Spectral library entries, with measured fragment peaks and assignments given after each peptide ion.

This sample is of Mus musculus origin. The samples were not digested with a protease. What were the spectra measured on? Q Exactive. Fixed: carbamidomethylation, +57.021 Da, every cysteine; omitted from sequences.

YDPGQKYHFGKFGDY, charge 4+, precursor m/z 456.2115
104.053 = 4
110.072 = 5 imm(H)
119.049 = 10
120.081 = 22 imm(F)
129.102 = 34
136.076 = 69 imm(Y)
147.044 = 6
155.081 = 5 internal PG
157.133 = 4
165.054 = 5
182.081 = 8 y1
207.112 = 2
226.154 = 3
233.092 = 7
240.134 = 4
251.102 = 7 a2
279.098 = 6 b2
283.140 = 3 internal PGQ
668.446 = 9
683.349 = 4
686.309 = 6 y6
711.355 = 7 internal PGQKYH
764.324 = 3
830.432 = 3
833.380 = 6 y7
911.396 = 3
911.602 = 18
970.441 = 4 y8
1261.601 = 3 y10
1265.609 = 5
1283.611 = 3
1362.654 = 14
1372.613 = 2
1380.675 = 17
1429.893 = 9
1446.683 = 20 y12
1497.726 = 5
1526.710 = 4 y13-NH3
1543.716 = 100 y13
1658.769 = 7 y14
Estimated confidence: 0.99

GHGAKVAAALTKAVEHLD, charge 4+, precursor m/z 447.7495
110.072 = 17 imm(H)
129.102 = 27
149.023 = 71
149.045 = 5
167.033 = 19
167.055 = 12
167.092 = 6 a2
178.060 = 6
195.087 = 16 b2
247.128 = 4 y2
252.108 = 4 b3
323.145 = 5 b4
337.095 = 5
343.015 = 7
359.027 = 14
361.025 = 100
384.186 = 5 y3
431.082 = 16
451.239 = 4 b5
522.316 = 5 a6
532.301 = 5 b6-H2O
550.302 = 9 b6
593.350 = 6 a7
612.292 = 4 y5
621.338 = 6 b7
683.333 = 9 y6
719.047 = 26
763.418 = 7 b9
912.476 = 7 y8
921.510 = 4
992.543 = 5
1096.598 = 7 y10
1167.631 = 10 y11
1238.668 = 14 y12
1513.851 = 4 a16
1541.851 = 13 b16
1593.883 = 9 y16
1752.936 = 12
1769.954 = 4
1787.969 = 30 p
Estimated confidence: 0.99

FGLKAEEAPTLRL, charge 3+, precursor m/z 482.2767
102.055 = 7 imm(E)
110.072 = 7
115.087 = 4
116.071 = 2
120.081 = 44 imm(F)
129.102 = 41
136.076 = 15
143.118 = 2 internal GL-CO
157.134 = 2
166.086 = 3
171.113 = 2 internal GL
182.080 = 3
201.087 = 3 internal AE
202.107 = 2
205.097 = 4 b2
207.098 = 4
243.655 = 3
244.166 = 2
253.165 = 2
388.202 = 3 b7^2
401.287 = 5 y3
438.719 = 3
468.292 = 2 internal PTLR
486.304 = 8
499.290 = 3
502.334 = 21 y4
515.252 = 3
529.261 = 3
581.377 = 7 y5-H2O
582.364 = 3 y5-NH3
599.386 = 100 y5
628.335 = 3 b6-H2O
646.351 = 5 b6
670.417 = 3 y6
699.368 = 4
747.401 = 4 a7
775.395 = 19 b7
846.437 = 5 b8
999.551 = 3 y9
1297.730 = 2 y12
Estimated confidence: 0.99

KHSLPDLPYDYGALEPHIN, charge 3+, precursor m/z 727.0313
102.055 = 14 imm(E)
104.053 = 10
110.072 = 23 imm(H)
120.081 = 38
129.102 = 63
136.076 = 96 imm(Y)
173.128 = 11
213.086 = 29 internal PD
233.129 = 14
235.119 = 38 internal PH
251.102 = 10
326.169 = 14 internal LPD
376.149 = 45 internal PYD
383.201 = 13 y3
466.276 = 17 b4
480.256 = 100 y4
579.326 = 20
591.281 = 15 y5-H2O
609.295 = 18 y5
678.366 = 18
694.825 = 18 y12^2
718.380 = 17
722.383 = 23 y6
773.412 = 12
775.412 = 16 y7-H2O
791.440 = 50 b7
793.425 = 20 y7
838.416 = 20
850.441 = 64 y8
888.490 = 21 b8
909.451 = 14
1013.503 = 15 y9
1128.530 = 12 y10
1166.576 = 63 b10
1329.643 = 15 b11
1386.662 = 19 b12
1453.759 = 80
1457.699 = 32 b13
1714.886 = 26
1928.018 = 12
Estimated confidence: 0.99